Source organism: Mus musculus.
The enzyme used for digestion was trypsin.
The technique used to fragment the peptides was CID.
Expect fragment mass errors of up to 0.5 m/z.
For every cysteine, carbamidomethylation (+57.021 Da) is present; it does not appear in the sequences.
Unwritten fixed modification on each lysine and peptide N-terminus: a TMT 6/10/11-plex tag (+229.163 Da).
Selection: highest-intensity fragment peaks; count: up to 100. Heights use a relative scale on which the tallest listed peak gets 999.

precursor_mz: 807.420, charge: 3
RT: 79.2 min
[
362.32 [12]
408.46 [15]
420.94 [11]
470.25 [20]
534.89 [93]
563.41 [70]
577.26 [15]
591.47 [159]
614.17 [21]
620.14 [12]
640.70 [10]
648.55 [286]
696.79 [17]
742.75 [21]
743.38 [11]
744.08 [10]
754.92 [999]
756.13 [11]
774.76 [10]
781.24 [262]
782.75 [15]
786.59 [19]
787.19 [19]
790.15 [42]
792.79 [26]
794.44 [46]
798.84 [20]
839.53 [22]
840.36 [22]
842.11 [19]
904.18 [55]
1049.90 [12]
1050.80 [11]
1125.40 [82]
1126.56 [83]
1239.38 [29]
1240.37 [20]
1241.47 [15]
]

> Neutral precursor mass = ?
2419.238 Da, from (m/z − 1.00728) × 3.

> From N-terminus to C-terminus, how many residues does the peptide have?
18 residues.

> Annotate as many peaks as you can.
- 614.17: y4
- 1125.40: y8
- 563.41: y8++
- 1239.38: y9 +N
- 470.25: b7++
- 534.89: b8++ +E
- 591.47: b9++ +L
- 648.55: b10++ +N
- 790.15: b12++ +PW
- 839.53: b13++ +V
- 904.18: b14++ +E
- 781.24: b12-H2O++ or b12-NH3++
- 1240.37: y9 isotope

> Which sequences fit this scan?
1. THTATVVELNPWVEYEFR [almost certain]

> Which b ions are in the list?
b7, b8, b9, b10, b12, b13 and b14.

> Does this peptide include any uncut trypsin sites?
Missed cleavages: none.

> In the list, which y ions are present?
y4, y8 and y9.